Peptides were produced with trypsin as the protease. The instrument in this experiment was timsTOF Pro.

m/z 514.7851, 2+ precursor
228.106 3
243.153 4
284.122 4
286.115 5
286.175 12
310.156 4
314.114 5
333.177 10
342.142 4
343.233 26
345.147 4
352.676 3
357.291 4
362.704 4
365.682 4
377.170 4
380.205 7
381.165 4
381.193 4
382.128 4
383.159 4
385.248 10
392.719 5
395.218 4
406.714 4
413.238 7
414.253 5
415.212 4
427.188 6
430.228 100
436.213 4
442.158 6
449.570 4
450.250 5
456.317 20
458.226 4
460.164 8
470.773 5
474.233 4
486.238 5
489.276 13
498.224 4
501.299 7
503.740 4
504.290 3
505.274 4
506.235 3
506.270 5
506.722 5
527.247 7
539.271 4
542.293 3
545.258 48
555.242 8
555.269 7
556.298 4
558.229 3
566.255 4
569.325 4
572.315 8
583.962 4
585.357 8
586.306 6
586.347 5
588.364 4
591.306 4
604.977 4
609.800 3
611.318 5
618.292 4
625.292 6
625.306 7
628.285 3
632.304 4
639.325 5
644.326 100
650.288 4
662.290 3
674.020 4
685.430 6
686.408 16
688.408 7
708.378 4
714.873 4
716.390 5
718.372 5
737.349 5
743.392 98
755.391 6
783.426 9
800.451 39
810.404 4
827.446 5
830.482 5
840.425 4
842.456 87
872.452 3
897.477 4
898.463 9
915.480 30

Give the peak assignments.
333.177: y3 +EGK
430.228: y4 +P
545.258: y5 +D
644.326: y6 +V
743.392: y7 +V
842.456: y8 +V
286.175: b3 +SVV
385.248: b4 +V
527.247: y5-H2O
506.270: prec-NH3++
284.122: int PEG
413.238: int VVVD

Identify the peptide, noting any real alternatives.
SVVVVDPEGK
How sure: high, 99%
Competing matches: -

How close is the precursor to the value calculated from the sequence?
Computed m/z 514.7848, giving +0.7 ppm error.

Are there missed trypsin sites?
Missed cleavages: none.

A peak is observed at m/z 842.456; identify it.
m/z 842.456 is due to y8, that is, the last 8 residues (VVVDPEGK), charge 1+.